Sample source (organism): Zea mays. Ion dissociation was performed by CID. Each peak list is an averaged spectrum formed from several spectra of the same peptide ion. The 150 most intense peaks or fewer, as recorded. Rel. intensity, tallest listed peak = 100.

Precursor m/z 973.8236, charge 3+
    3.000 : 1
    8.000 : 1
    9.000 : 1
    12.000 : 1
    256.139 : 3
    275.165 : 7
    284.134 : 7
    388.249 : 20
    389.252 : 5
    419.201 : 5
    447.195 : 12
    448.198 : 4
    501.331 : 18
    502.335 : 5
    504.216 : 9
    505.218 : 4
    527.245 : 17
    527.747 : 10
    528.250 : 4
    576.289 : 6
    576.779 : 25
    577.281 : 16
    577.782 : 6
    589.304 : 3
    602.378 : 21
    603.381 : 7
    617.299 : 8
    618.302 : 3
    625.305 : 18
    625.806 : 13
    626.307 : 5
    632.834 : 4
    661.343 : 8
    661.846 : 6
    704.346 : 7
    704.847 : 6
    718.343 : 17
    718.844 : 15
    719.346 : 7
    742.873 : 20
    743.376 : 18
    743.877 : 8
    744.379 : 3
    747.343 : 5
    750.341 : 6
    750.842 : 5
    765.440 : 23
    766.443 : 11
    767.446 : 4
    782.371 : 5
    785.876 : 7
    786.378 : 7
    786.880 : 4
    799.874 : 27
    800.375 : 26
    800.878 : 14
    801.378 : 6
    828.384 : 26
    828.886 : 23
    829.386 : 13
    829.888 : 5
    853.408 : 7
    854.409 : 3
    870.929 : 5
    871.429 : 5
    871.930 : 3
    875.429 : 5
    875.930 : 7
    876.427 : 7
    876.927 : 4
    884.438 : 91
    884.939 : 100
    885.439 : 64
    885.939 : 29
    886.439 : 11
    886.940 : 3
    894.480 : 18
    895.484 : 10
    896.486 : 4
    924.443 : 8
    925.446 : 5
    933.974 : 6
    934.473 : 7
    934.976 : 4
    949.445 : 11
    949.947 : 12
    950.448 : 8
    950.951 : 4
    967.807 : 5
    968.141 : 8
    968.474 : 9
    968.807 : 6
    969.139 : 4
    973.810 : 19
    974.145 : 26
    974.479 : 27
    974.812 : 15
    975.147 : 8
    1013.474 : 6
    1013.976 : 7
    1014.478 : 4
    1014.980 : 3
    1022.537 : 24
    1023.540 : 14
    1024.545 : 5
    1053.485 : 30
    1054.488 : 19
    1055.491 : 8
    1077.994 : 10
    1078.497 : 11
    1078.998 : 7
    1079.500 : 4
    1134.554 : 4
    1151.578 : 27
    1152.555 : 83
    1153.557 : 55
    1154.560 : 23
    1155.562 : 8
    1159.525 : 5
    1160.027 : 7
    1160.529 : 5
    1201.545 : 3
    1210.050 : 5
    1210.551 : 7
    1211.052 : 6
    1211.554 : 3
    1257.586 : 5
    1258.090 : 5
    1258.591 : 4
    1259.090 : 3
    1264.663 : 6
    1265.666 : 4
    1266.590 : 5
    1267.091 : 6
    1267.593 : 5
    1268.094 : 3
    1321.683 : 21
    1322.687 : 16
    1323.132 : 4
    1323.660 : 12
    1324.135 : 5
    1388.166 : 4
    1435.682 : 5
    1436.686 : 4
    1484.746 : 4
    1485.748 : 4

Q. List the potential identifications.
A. VFSHPDVAAEVPWYGIEQEYTLLQK
How sure: 99%

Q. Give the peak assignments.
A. 256.139 = PW-CO internal; 275.165 = y2; 284.134 = PW internal; 388.249 = y3; 389.252 = y3 M+1; 447.195 = PWY internal; 448.198 = PWY internal M+1; 501.331 = y4; 502.335 = y4 M+1; 504.216 = PWYG internal; 505.218 = PWYG internal M+1; 527.245 = b10^2; 527.747 = b10^2 M+1; 528.250 = b10^2 M+2; 576.289 = y9^2; 576.779 = b11^2; 577.281 = b11^2 M+1; 577.782 = b11^2 M+2; 602.378 = y5; 603.381 = y5 M+1; 617.299 = PWYGI internal; 618.302 = PWYGI internal M+1; 625.305 = b12^2; 625.806 = b12^2 M+1; 626.307 = b12^2 M+2; 632.834 = y10^2; 661.343 = y11^2; 661.846 = y11^2 M+1; 718.343 = b13^2; 718.844 = b13^2 M+1; 719.346 = b13^2 M+2; 742.873 = y12^2; 743.376 = y12^2 M+1; 743.877 = y12^2 M+2; 744.379 = y12^2 M+3; 765.440 = y6; 766.443 = y6 M+1; 767.446 = y6 M+2; 782.371 = b7; 799.874 = b14^2; 800.375 = b14^2 M+1; 800.878 = b14^2 M+2; 801.378 = b14^2 M+3; 828.384 = b15^2; 828.886 = b15^2 M+1; 829.386 = b15^2 M+2; 829.888 = b15^2 M+3; 853.408 = b8; 854.409 = b8 M+1; 875.429 = y14-H2O^2; 875.930 = y14-H2O^2 M+1; 876.427 = y14-H2O^2 M+2; 876.927 = y14-H2O^2 M+3; 884.438 = y14^2; 884.939 = y14^2 M+1; 885.439 = y14^2 M+2; 885.939 = y14^2 M+3; 894.480 = y7; 895.484 = y7 M+1; 896.486 = y7 M+2; 924.443 = b9; 925.446 = b9 M+1; 933.974 = y15^2; 934.473 = y15^2 M+1; 934.976 = y15^2 M+2; 949.445 = b17^2; 949.947 = b17^2 M+1; 950.448 = b17^2 M+2; 950.951 = b17^2 M+3; 967.807 = precursor-H2O^3; 968.141 = precursor-H2O^3 M+1; 968.474 = precursor-H2O^3 M+2; 968.807 = precursor-H2O^3 M+3; 973.810 = precursor^3; 974.145 = precursor^3 M+1; 974.479 = precursor^3 M+2; 974.812 = precursor^3 M+3; 1013.474 = b18^2; 1013.976 = b18^2 M+1; 1014.478 = b18^2 M+2; 1014.980 = b18^2 M+3; 1022.537 = y8; 1023.540 = y8 M+1; 1024.545 = y8 M+2; 1053.485 = b10; 1054.488 = b10 M+1; 1055.491 = b10 M+2; 1077.994 = b19^2; 1078.497 = b19^2 M+1; 1078.998 = b19^2 M+2; 1079.500 = b19^2 M+3; 1151.578 = y9; 1152.555 = b11; 1153.557 = b11 M+1; 1154.560 = b11 M+2; 1155.562 = b11 M+3; 1159.525 = b20^2; 1160.027 = b20^2 M+1; 1160.529 = b20^2 M+2; 1201.545 = b21-NH3^2; 1210.050 = b21^2; 1210.551 = b21^2 M+1; 1211.052 = b21^2 M+2; 1211.554 = b21^2 M+3; 1257.586 = b22-H2O^2; 1258.090 = b22-H2O^2 M+1; 1258.591 = b22-H2O^2 M+2; 1259.090 = b22-H2O^2 M+3; 1264.663 = y10; 1265.666 = y10 M+1; 1266.590 = b22^2; 1267.091 = b22^2 M+1; 1267.593 = b22^2 M+2; 1268.094 = b22^2 M+3; 1321.683 = y11; 1322.687 = y11 M+1; 1323.132 = b23^2; 1435.682 = b13; 1436.686 = b13 M+1; 1484.746 = y12; 1485.748 = y12 M+1

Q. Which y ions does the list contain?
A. y2, y3, y4, y5, y6, y7, y8, y9, y10, y11, y12, y14 and y15.